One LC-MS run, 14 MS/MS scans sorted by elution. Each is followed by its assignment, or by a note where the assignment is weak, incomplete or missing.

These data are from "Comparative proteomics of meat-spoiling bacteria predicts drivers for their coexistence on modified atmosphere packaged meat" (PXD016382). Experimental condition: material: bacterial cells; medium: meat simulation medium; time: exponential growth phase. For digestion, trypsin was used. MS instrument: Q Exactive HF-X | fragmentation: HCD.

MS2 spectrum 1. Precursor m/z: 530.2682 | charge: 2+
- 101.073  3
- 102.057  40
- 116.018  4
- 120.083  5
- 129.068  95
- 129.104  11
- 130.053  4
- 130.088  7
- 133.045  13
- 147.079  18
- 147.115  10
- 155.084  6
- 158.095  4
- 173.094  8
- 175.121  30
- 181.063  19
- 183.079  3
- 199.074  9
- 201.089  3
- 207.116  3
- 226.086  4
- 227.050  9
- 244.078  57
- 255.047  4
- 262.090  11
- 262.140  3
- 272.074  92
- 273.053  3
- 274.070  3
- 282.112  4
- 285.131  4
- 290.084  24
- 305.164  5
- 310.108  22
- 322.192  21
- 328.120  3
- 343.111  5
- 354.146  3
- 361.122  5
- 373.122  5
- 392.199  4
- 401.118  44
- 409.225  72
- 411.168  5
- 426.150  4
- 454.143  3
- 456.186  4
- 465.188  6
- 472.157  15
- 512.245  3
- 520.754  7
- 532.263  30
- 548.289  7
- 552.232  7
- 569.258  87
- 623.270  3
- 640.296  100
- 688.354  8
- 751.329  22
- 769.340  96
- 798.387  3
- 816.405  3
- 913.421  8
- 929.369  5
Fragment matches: y1-H2O (129.104); y1-NH3 (130.088); y1 (147.115); y2 (262.140); y4 (512.245); b4 (548.289); b6 (798.387); b7 (913.421)
ID: LRYDYSDK
Confidence: strong
Also possible: none in contention
Theoretical neutral mass: 1058.5033 Da | Neutral mass: 1058.522 Da
Further peaks fit a co-eluting peptide: EC[+57.0215]EAC[+57.0215]SFR (2+, m/z 529.72): y1 (175.121); b2 (290.084); y2 (322.192); y3 (409.225); y4 (569.258); y5 (640.296); y6 (769.340); y7 (929.369)

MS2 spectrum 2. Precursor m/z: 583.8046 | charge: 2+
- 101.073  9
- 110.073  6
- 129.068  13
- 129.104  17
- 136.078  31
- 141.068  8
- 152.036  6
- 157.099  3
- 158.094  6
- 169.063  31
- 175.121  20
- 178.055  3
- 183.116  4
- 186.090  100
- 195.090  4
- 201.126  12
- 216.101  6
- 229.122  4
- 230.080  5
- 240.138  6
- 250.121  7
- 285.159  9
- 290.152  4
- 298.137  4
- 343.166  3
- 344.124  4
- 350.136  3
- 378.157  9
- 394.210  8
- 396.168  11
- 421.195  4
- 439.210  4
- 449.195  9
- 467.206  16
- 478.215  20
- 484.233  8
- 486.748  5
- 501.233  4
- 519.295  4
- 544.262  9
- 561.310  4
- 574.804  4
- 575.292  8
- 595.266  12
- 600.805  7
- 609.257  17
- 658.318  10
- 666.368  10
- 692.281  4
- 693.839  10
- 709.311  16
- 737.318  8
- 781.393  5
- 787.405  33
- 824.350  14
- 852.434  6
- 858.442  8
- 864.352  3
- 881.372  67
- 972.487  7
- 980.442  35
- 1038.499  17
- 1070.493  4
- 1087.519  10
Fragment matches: y1-NH3 (158.094); y1 (175.121); b5 (501.233); y5 (519.295); p-NH3(2+) (575.292); y6 (666.368); y7 (781.393); y8 (852.434); y10 (1038.499)
ID: KGEADFGVTSR
Confidence: strong
Also possible: none in contention
Theoretical neutral mass: 1165.5728 Da | Neutral mass: 1165.595 Da
Further peaks fit a co-eluting peptide: GQVGSQMGMDR (2+, m/z 583.27): b2 (186.090); b3 (285.159); y2 (290.152); y3 (421.195); y4 (478.215); y5 (609.257); y6 (737.318); y7 (824.350); y8 (881.372); y9 (980.442)

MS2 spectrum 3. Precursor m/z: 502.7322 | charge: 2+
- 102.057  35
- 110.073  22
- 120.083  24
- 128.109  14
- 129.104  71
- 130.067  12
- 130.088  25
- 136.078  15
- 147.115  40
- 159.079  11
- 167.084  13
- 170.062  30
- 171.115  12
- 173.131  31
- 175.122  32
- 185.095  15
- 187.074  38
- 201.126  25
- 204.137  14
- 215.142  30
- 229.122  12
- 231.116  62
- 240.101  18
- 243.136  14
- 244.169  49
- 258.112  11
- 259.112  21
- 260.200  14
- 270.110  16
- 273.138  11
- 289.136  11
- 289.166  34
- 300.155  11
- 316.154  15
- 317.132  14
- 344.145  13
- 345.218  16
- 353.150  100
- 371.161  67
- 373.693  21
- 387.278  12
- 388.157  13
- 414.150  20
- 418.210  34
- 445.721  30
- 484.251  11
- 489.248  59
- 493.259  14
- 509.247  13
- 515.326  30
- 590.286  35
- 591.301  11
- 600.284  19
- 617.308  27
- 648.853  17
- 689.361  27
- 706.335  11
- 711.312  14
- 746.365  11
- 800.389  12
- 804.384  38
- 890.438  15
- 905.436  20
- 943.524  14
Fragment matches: immonium E (102.057); immonium F (120.083); y1 (175.122); a2 (231.116); b2 (259.112); y2 (289.166); y5-H2O(2+) (300.155); b3 (388.157); y3 (418.210); y4 (489.248); y5-NH3 (600.284); y5 (617.308)
ID: [-17.0265]-QFEQAENR
Confidence: very strong
Also possible: none in contention
Theoretical neutral mass: 1003.4359 Da | Neutral mass: 1003.450 Da

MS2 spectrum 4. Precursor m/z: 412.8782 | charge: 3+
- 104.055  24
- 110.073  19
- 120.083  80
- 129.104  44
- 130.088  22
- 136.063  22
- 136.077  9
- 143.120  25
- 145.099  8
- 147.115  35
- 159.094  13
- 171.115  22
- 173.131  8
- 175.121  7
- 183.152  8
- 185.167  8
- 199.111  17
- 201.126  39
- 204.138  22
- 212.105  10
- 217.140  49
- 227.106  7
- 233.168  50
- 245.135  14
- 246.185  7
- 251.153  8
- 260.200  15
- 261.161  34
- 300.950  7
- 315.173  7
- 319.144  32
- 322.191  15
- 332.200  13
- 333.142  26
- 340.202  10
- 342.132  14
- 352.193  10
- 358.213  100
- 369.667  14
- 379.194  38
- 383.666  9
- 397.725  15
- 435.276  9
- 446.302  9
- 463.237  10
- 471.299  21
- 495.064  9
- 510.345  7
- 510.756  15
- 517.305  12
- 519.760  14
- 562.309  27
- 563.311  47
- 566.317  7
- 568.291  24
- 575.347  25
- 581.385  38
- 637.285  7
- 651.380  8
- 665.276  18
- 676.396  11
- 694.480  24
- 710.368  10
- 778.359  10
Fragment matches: immonium H (110.073); y1-H2O (129.104); y1-NH3 (130.088); y1 (147.115); immonium W (159.094); a2 (171.115); b2 (199.111); y2 (204.138); PGG internal (212.105); y3 (261.161); y4-H2O (340.202); PED internal (342.132); y4 (358.213); y10(3+) (379.194); b6(2+) (383.666); y7(2+) (397.725); y5 (471.299); y9-H2O(2+) (510.756); y9(2+) (519.760); y10(2+) (568.291); PEDWH internal (665.276); PEDWHL internal (778.359)
ID: TPEDWHLPGGK
Confidence: very strong
Also possible: none in contention
Theoretical neutral mass: 1235.5935 Da | Neutral mass: 1235.613 Da

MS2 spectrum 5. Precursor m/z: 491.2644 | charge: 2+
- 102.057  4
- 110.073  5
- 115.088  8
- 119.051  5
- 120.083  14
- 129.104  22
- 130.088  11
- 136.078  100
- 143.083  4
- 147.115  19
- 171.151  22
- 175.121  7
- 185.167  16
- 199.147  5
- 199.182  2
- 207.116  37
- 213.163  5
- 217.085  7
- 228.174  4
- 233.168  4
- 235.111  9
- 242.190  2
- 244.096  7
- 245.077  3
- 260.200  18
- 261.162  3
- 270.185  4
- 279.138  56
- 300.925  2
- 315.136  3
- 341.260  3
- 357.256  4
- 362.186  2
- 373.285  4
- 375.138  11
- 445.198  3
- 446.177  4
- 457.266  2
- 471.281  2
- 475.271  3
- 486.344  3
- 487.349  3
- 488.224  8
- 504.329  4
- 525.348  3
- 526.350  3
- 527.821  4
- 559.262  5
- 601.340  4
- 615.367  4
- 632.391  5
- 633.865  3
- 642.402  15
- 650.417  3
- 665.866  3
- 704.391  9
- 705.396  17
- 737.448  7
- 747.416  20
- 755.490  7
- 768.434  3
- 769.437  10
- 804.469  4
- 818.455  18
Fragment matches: y1-H2O (129.104); y1-NH3 (130.088); immonium Y (136.078); y1 (147.115); a2 (207.116); b2 (235.111); y2-H2O (242.190); y2 (260.200); ADQ internal (315.136); y3 (373.285); DQM internal (375.138); ADQM internal (446.177); DQML internal (488.224); y4 (504.329); y5-NH3 (615.367); y5 (632.391); y6 (747.416); y7 (818.455)
ID: YADQMLIK
Confidence: very strong
Also possible: none in contention
Theoretical neutral mass: 980.5001 Da | Neutral mass: 980.514 Da

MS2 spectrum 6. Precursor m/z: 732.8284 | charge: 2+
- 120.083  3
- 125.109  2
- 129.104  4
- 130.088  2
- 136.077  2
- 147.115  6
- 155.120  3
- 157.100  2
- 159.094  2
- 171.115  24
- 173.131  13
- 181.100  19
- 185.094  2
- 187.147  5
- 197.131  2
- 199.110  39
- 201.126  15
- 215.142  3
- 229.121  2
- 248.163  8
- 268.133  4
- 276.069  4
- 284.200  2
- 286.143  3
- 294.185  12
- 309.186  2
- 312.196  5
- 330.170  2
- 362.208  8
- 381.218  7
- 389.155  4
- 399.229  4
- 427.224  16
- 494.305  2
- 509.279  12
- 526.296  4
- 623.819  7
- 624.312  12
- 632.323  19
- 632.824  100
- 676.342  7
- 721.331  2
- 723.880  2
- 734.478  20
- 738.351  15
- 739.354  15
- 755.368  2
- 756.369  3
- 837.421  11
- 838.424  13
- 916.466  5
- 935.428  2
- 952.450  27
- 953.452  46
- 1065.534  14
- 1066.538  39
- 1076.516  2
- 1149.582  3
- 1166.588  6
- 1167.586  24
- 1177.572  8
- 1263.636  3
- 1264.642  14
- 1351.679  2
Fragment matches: b2 (276.069); b3 (389.155); y7 (916.466)
ID: C[+57.0215]DIC[+57.0215]PLLEEC[+57.0215]R
Confidence: strong
Also possible: none in contention
Theoretical neutral mass: 1463.6207 Da | Neutral mass: 1463.642 Da

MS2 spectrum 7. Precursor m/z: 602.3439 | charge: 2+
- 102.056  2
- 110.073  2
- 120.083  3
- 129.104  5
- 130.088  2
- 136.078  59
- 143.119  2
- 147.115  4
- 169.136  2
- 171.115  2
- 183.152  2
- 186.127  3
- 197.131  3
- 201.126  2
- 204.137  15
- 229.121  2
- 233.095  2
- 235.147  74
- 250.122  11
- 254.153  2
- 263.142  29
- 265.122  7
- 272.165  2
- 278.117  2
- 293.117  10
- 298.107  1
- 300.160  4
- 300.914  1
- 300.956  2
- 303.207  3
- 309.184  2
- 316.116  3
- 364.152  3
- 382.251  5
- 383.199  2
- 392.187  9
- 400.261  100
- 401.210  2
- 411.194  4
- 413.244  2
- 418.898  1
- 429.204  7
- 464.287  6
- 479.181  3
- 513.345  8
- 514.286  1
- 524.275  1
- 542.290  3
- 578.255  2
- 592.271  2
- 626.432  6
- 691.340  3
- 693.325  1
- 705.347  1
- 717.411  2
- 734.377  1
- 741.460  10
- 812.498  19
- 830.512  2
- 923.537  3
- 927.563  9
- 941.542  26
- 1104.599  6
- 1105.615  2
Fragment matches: immonium E (102.056); y1-H2O (129.104); y1-NH3 (130.088); immonium Y (136.078); y1 (147.115); PV-CO internal (169.136); y2-H2O (186.127); PV internal (197.131); DL-CO internal (201.126); y2 (204.137); DL internal (229.121); a2 (235.147); PVG internal (254.153); b2 (263.142); YE-CO internal (265.122); YE internal (293.117); EAD-H2O internal (298.107); ADL internal (300.160); y3 (303.207); EAD internal (316.116); y4-H2O (382.251); b3 (392.187); y4 (400.261); ADLI internal (413.244); EADL internal (429.204); YEAD internal (479.181); y5 (513.345); b5 (578.255); y6 (626.432); b6 (691.340); y7 (741.460); y8 (812.498); y9-H2O (923.537); y9 (941.542); y10 (1104.599)
ID: VYEADLIPVGK
Confidence: very strong
Also possible: none in contention
Theoretical neutral mass: 1202.6547 Da | Neutral mass: 1202.673 Da

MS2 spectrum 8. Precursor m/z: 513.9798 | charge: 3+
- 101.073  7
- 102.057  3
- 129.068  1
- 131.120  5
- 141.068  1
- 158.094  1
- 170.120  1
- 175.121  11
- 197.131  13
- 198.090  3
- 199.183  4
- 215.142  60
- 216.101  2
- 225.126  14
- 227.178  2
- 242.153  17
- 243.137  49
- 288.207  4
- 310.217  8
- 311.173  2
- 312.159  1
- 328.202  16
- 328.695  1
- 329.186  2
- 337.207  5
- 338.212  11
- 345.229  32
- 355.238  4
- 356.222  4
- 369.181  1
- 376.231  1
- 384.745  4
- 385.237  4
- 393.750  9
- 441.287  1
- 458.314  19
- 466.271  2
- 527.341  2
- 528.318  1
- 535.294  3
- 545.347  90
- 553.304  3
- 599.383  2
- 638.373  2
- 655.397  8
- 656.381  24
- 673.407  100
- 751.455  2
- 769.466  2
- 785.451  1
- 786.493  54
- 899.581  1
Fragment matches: immonium E (102.057); y5 (599.383); y7 (785.451)
ID: KLATIEVDAPLEIK
Confidence: weak
Also possible: none in contention
Neutral mass: 1538.918 Da

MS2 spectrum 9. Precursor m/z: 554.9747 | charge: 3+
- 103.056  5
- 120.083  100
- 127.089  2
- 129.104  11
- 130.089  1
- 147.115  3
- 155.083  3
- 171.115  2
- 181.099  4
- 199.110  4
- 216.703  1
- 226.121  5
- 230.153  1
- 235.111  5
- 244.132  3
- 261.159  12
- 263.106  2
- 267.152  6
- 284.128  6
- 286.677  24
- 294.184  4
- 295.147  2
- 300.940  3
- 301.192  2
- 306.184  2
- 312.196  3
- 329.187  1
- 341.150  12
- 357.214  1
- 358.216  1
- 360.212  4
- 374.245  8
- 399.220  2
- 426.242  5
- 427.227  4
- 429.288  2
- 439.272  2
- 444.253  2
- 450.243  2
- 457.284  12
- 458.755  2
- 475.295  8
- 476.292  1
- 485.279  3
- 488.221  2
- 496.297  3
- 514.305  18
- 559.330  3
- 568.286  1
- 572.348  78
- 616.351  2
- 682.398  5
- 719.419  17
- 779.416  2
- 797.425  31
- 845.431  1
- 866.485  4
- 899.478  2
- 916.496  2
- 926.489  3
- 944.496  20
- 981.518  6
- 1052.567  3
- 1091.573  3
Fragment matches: immonium F (120.083); GP-CO internal (127.089); y1-H2O (129.104); y1-NH3 (130.089); y1 (147.115); GP internal (155.083); PT-CO internal (171.115); PT-H2O internal (181.099); PT internal (199.110); GPA internal (226.121); b2 (230.153); DF-CO internal (235.111); y2-NH3 (244.132); y2 (261.159); DF internal (263.106); FF-CO internal (267.152); PAD internal (284.128); y5(2+) (286.677); PTL-H2O internal (294.184); FF internal (295.147); b3 (301.192); b7(2+) (306.184); PTL internal (312.196); TLN internal (329.187); GPAD internal (341.150); b4 (358.216); y6(2+) (360.212); y3 (374.245); b9(2+) (399.220); PTLN internal (426.242); a5 (429.288); b5-H2O (439.272); b5 (457.284); y4 (475.295); b6-H2O (496.297); b6 (514.305); y5 (572.348); b8 (682.398); y6 (719.419); b9-H2O (779.416); b9 (797.425); y7 (866.485); a10 (916.496); b10-H2O (926.489); b10 (944.496); y8 (981.518); b11 (1091.573)
ID: KTAGVGPADFFPTLNK
Confidence: very strong
Also possible: none in contention
Theoretical neutral mass: 1661.8777 Da | Neutral mass: 1661.902 Da

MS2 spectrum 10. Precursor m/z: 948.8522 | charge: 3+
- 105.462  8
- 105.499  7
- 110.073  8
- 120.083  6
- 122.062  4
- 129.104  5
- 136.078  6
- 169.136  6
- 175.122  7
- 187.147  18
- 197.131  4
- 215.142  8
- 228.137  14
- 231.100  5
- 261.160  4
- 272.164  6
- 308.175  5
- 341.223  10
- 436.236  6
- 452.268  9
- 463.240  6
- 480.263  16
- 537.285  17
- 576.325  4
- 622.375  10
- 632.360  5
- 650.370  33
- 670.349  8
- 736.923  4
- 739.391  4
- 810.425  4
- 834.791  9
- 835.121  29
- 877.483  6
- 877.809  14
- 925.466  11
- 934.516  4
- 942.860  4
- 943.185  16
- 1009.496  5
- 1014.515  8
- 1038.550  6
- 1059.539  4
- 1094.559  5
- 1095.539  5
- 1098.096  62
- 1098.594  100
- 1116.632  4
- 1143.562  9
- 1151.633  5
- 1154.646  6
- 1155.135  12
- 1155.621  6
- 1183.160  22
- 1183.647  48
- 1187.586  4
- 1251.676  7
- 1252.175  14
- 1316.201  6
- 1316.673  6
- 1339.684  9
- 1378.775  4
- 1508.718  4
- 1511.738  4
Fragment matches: immonium H (110.073); immonium F (120.083); immonium Y (136.078); y1 (175.122); a2 (187.147); b2-H2O (197.131); b2 (215.142); b3 (272.164); HGI internal (308.175); a5 (452.268); b5 (480.263); b6 (537.285); a7 (622.375); b7-H2O (632.360); b7 (650.370); y13(2+) (736.923); p-NH3(3+) (943.185); y19(2+) (1098.096); y19(2+) isotope (1098.594); y20(2+) (1154.646); y22(2+) (1251.676); y22(2+) isotope (1252.175)
ID: TLGAHGIPSYVFESLRPTPELSFAVR
Confidence: strong
Also possible: none in contention
Theoretical neutral mass: 2843.4970 Da | Neutral mass: 2843.535 Da

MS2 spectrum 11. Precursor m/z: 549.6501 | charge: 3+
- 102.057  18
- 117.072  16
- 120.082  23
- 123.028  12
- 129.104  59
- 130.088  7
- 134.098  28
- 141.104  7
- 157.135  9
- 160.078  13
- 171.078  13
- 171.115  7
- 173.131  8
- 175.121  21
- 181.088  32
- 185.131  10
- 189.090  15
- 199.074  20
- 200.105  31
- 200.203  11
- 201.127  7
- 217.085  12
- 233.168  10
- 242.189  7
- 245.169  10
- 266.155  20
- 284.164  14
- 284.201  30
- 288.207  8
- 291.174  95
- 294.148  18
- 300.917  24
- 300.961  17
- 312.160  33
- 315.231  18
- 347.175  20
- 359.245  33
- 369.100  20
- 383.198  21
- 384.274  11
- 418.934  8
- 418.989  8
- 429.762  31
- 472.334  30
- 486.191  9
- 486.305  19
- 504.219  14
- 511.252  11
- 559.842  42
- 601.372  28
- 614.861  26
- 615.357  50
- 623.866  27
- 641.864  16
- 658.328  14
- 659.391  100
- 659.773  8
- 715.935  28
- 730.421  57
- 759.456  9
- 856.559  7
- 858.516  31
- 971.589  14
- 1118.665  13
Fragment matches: a1 (102.057); immonium F (120.082); IA-CO internal (157.135); SI-CO internal (173.131); y1 (175.121); IA internal (185.131); a2 (189.090); b2-H2O (199.074); AQ internal (200.105); SI internal (201.127); b2 (217.085); LK internal (242.189); y2 (288.207); b3-H2O (312.160); AQF internal (347.175); y3 (359.245); b4-H2O (383.198); y7(2+) (429.762); y4 (472.334); y8(2+) (486.305); b5-H2O (511.252); y9(2+) (559.842); y5 (601.372); y10-H2O(2+) (614.861); y10-NH3(2+) (615.357); y10(2+) (623.866); b6-H2O (658.328); y11(2+) (659.391); y12(2+) (715.935); y6 (730.421); y13(2+) (759.456); y7 (858.516); y8 (971.589); y9 (1118.665)
ID: ESIAQFLKEEIAIR
Confidence: very strong
Also possible: none in contention
Theoretical neutral mass: 1645.9039 Da | Neutral mass: 1645.928 Da

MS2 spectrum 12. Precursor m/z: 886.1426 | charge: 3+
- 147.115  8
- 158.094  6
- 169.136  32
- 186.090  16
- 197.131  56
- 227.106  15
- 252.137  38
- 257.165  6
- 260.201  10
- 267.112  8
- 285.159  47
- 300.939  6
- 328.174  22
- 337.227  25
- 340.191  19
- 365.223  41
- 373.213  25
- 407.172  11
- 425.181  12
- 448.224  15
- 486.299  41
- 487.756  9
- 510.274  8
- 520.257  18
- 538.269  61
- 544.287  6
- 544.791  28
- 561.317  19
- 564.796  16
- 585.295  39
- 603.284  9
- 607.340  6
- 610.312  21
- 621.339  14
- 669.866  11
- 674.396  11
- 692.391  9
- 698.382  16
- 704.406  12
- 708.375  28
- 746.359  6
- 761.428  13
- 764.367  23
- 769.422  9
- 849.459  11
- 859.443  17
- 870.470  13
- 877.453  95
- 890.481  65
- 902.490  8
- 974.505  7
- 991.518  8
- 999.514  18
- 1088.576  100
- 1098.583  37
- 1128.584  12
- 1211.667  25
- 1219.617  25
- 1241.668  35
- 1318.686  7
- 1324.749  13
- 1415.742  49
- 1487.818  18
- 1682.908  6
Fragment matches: y1 (147.115); PV-CO internal (169.136); PV internal (197.131); PE internal (227.106); PPG internal (252.137); y2 (260.201); b2 (267.112); PVM internal (328.174); LPE internal (340.191); LPPG internal (365.223); b4-H2O (407.172); b4 (425.181); y4 (486.299); b9(2+) (487.756); a5 (510.274); b5-H2O (520.257); b5 (538.269); y9(2+) (544.791); b11(2+) (564.796); PTEFQ internal (603.284); y10(2+) (610.312); b12(2+) (621.339); b13(2+) (669.866); y12(2+) (708.375); b7-H2O (746.359); y6 (761.428); b7 (764.367); a8 (849.459); b8-H2O (859.443); b8 (877.453); y16(2+) (890.481); b9 (974.505); y8 (991.518); y9 (1088.576); b11 (1128.584); y10 (1219.617); b12 (1241.668); y11 (1318.686); y12 (1415.742); y15 (1682.908)
ID: EHSALPELPPGLPVMPTEFQPELK
Confidence: very strong
Also possible: none in contention
Theoretical neutral mass: 2655.3618 Da | Neutral mass: 2655.406 Da

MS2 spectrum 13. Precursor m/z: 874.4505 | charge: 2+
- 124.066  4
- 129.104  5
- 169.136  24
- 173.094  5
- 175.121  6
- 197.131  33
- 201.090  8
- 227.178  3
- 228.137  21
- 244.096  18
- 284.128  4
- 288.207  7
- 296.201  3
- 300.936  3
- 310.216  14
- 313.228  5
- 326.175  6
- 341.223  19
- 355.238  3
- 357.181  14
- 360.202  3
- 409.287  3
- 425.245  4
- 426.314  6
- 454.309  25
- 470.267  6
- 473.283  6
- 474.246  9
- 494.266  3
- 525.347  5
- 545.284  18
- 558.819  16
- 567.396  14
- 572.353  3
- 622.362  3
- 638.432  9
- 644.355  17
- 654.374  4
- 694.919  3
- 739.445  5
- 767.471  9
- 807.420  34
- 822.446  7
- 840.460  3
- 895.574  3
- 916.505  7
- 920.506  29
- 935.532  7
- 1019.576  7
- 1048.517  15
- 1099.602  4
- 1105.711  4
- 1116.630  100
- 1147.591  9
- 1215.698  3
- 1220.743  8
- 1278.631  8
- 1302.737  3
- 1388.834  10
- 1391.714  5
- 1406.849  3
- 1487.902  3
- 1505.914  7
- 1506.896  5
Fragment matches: y1 (175.121); b2 (244.096); y2 (288.207); b3 (357.181); b4 (470.267); y9 (1048.517); y10 (1147.591); y11 (1278.631); y12 (1391.714)
ID: DQILMVGDQIMTDIR
Confidence: strong
Also possible: none in contention
Theoretical neutral mass: 1746.8644 Da | Neutral mass: 1746.886 Da
Further peaks fit a co-eluting peptide: GAVLLIAEKPIDVSVPVIYVANANR (3+, m/z 874.52): b3 (228.137); b4 (341.223); y3 (360.202); b5 (454.309); y4 (474.246); y5 (545.284); b6 (567.396); b7 (638.432); y6 (644.355); b8 (767.471); y7 (807.420); b9 (895.574); y8 (920.506); y9 (1019.576); b11 (1105.711); y10 (1116.630); y11 (1215.698); b12 (1220.743); y12 (1302.737); b14 (1406.849); b15 (1505.914)

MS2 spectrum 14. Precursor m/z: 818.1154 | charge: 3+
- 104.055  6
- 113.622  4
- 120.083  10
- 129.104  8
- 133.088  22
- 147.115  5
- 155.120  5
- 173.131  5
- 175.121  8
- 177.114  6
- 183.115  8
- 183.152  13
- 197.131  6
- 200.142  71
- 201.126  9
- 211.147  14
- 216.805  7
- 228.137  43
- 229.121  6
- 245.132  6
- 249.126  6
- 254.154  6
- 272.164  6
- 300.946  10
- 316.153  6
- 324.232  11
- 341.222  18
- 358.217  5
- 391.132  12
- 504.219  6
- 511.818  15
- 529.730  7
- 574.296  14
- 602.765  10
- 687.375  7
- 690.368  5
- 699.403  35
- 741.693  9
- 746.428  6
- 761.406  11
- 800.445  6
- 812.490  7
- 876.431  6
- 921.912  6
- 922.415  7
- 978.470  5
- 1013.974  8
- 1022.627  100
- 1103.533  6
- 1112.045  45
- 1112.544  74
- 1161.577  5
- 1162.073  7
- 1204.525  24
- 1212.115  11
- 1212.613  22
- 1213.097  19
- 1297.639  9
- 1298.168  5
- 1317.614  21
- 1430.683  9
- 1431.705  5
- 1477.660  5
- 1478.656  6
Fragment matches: y1 (175.121); y3(2+) (245.132); LIP internal (324.232); y8(2+) (511.818); b9-H2O(2+) (529.730); b11(2+) (602.765); y5 (699.403); y6 (812.490); y8 (1022.627); b11 (1204.525); b12 (1317.614); b13 (1430.683)
ID: KWDEDTATEAGLIPLLPLWQR
Confidence: strong
Also possible: none in contention
Theoretical neutral mass: 2451.2798 Da | Neutral mass: 2451.324 Da
Further peaks fit a co-eluting peptide: NLIDSMGITVPVALHLDHGDYEDALEC[+57.0215]IR (4+, m/z 817.41): b2 (228.137); b3 (341.222); y5 (690.368); y6 (761.406); y7 (876.431); y12 (1477.660)